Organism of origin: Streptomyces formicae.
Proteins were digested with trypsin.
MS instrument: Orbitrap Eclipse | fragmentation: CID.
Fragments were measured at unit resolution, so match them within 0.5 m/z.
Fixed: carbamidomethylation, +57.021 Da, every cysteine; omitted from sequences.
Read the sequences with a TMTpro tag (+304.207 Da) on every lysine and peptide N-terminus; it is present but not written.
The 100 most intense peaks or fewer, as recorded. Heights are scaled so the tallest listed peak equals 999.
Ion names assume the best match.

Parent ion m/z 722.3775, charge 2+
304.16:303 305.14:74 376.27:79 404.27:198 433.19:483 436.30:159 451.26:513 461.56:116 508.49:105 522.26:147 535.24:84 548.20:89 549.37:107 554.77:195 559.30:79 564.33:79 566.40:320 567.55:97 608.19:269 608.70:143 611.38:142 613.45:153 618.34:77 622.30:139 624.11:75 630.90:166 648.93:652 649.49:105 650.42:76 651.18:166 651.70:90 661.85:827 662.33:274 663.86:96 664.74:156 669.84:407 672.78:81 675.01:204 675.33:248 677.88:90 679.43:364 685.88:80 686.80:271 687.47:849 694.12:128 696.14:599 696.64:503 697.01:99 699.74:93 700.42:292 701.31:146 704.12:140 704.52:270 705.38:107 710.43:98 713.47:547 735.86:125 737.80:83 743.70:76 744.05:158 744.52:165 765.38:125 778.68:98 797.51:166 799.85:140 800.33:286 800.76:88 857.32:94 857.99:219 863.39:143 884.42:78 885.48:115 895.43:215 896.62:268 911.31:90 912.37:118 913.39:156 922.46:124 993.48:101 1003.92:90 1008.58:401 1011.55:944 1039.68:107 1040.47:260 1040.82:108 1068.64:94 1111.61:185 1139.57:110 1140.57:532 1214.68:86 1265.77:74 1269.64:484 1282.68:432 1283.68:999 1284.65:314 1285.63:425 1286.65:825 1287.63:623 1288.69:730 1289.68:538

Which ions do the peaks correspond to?
y2: 304.16
y3: 433.19
b1: 436.30
y4: 548.20
b2: 549.37
a3: 622.30
b3: 650.42
prec-H2O^2+: 713.47
b4: 797.51
y7: 895.43
b5: 896.62
b6-H2O: 993.48
y8: 1008.58
b6: 1011.55
b7: 1140.57
b8: 1269.64

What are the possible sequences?
MITFVDEER
Est. probability: 0.99
Competing matches: none in contention